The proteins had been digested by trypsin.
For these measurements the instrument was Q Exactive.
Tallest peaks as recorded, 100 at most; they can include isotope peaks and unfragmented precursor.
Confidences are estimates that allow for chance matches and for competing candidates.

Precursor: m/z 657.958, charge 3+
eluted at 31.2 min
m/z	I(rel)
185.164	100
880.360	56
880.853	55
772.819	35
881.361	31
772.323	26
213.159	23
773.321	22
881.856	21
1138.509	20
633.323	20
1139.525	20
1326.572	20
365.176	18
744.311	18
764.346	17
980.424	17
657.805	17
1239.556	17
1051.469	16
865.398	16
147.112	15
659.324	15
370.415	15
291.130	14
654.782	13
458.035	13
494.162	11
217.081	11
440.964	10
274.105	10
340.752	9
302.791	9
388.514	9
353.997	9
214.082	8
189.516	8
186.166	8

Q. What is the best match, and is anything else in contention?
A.
1. VISEGC[+57.0215]STSADTMKDNEK (99%)

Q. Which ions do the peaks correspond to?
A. 147.112 y1, 185.164 a2, 186.166 a2 isotope, 213.159 b2, 217.081 internal-SE, 274.105 internal-SEG, 633.323 y5, 654.782 y12-H2O²⁺, 764.346 y6, 772.323 y14²⁺, 772.819 y14²⁺ isotope, 773.321 y14²⁺ 2nd isotope, 865.398 y7, 880.360 y16²⁺, 980.424 y8, 1051.469 y9, 1138.509 y10, 1239.556 y11, 1326.572 y12

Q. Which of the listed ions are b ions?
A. b2.

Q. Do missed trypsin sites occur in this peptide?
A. The enzyme failed to cut after K14, giving a count of 1.